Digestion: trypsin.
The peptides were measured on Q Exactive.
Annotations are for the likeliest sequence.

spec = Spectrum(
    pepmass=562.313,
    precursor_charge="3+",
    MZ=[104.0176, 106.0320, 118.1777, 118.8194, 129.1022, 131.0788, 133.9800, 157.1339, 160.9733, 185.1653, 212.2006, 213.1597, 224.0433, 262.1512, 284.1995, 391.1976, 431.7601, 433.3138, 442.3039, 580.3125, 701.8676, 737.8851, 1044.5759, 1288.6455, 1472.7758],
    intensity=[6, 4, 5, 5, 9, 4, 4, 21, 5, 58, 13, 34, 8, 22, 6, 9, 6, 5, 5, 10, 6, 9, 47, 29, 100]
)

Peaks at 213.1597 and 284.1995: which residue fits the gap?
That is a gap of 71.0398, so it matches alanine (A) (residue mass 71.0371).

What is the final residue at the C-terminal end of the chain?
R, arginine.

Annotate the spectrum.
y2 262.1512, y3 391.1976, y9 1044.5759, y10^2 580.3125, y11 1288.6455, y13 1472.7758, b2 213.1597, b3 284.1995, a2 185.1653

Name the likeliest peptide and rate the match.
{"VIAIEDGIIVRDESR": "99%"}

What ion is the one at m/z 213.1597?
m/z 213.1597 is labelled b2, which refers to the first 2 residues (VI), charge 1+.

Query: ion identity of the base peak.
m/z 1472.7758 = y13; the last 13 residues (AIEDGIIVRDESR), charge 1+.